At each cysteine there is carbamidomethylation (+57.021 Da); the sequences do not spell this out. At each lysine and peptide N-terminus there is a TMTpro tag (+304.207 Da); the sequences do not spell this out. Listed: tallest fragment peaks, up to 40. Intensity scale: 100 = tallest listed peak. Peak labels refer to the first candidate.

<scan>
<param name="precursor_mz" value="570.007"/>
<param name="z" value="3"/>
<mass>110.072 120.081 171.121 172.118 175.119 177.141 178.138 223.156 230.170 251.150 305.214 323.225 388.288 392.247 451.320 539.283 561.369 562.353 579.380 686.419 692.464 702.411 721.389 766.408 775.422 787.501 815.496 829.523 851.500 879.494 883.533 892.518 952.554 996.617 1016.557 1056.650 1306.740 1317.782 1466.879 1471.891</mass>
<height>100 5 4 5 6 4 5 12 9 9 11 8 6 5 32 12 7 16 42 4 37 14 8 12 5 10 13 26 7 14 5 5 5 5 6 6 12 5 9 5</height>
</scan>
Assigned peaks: imm H (110.072) | y2 (579.380) | y3 (692.464) | y1 (451.320) | y4 (829.523) | y2-NH3 (562.353) | b5 (879.494) | b4 (766.408) | int(LH-CO) (223.156) | tag ion (305.214) | int(LH) (251.150) | y2-H2O (561.369) | a5 (851.500) | b6 (1016.557)
Putative peptide: ICTSLHIQK - very high
Molecular formula: C63[13C]14H132N16[15N]4O20S
Calculated monoisotopic mass: 1706.9999 Da
Share of listed intensity explained: 65%
Bond coverage: 5 of 8
From protein: Structural maintenance of chromosomes protein 5 (SMC5, Q8IY18)
Species: Homo sapiens
Observed mass: 1706.999 Da
Order not shown by the fragments: I1-S4

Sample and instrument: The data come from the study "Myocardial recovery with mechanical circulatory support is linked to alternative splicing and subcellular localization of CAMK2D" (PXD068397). The material is from Homo sapiens. Digest: trypsin. Recorded on Q Exactive HF-X. Peaks come from MaxQuant's processed lists, in which most multiply charged fragments are given as 1+.